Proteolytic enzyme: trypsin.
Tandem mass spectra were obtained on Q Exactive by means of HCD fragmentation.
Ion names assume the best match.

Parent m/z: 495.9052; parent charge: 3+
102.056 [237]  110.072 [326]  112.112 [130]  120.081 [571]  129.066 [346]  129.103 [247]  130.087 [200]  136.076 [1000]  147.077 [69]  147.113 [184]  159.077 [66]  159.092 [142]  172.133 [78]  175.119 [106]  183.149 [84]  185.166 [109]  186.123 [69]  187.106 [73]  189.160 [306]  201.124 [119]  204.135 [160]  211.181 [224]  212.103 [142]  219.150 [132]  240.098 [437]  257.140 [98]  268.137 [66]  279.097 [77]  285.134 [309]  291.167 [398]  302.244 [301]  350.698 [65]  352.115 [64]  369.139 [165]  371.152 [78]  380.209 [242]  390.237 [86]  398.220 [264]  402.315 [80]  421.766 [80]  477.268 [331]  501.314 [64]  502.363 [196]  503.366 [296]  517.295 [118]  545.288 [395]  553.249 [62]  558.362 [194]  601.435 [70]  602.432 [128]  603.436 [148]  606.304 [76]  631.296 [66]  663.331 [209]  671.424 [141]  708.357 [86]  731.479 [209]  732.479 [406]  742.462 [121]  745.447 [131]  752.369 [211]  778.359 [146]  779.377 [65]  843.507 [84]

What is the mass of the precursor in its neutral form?
With 1.00728 as the proton mass, (m/z − 1.00728) × 3 = 1484.694 Da.

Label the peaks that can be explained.
147.113 = y1 +K, 204.135 = y2 +G, 291.167 = y3 +S, 390.237 = y4 +V, 477.268 = y5 +S, 663.331 = y7 +GE, 778.359 = y8 +D, 285.134 = b2 +HF, 398.220 = b3 +L, 545.288 = b4 +F, 708.357 = b5 +Y, 129.103 = y1-H2O, 130.087 = y1-NH3, 186.123 = y2-H2O, 187.106 = y2-NH3, 380.209 = b3-H2O, 257.140 = a2, 517.295 = a4, 279.097 = int YD, 102.056 = imm. E, 110.072 = imm. H, 120.081 = imm. F, 136.076 = imm. Y

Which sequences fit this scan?
HFLFYDGESVSGK (high, 99%)

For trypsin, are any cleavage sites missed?
Missed cleavages: none.

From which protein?
VPS26 retromer complex component A (VPS26A, A0A8V0ZRW8, Gallus gallus), residues 42 to 54.

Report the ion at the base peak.
The peak at m/z 136.076 is the ion imm. Y, which here means the immonium ion of tyrosine.

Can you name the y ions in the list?
y1, y2, y3, y4, y5, y7 and y8.